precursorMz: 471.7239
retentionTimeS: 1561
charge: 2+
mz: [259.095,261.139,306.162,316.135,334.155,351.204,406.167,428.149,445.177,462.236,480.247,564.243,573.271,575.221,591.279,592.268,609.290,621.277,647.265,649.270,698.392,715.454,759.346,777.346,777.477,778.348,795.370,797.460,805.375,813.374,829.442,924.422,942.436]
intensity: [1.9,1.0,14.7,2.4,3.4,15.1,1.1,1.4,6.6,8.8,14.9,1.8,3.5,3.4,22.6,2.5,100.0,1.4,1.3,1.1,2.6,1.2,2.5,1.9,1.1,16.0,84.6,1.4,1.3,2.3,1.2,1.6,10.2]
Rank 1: FWEEFGK (prob. 0.99)
PTMs: none; Chemical formula: C47H59N9O12; Precursor error: +5.2 ppm; Matched intensity: 89%; Cleavages seen: 4 of 6; Measured neutral mass: 941.433 Da
Fragment assignments: 609.290 is y(5), 795.370 is y(6), 591.279 is y(5)-H2O, 778.348 is y(6)-NH3, 351.204 is y(3), 480.247 is y(4), 306.162 is a(2), 942.436 is prec, 462.236 is y(4)-H2O, 445.177 is int WEE, 334.155 is b(2), 592.268 is y(5)-NH3, 259.095 is int EE

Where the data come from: The biological source of the sample is Phytophthora nicotianae. Sample details: material: zoospore flagella membrane fraction; time: zoospore stage; medium: V8 liquid medium, then 2% water agar for 7 days, zoospores released in water; extract: membrane-enriched (Mem-PER), SDS-PAGE gel band in-gel tryptic digest. Proteins were cut into peptides with trypsin. Instrument: timsTOF Pro.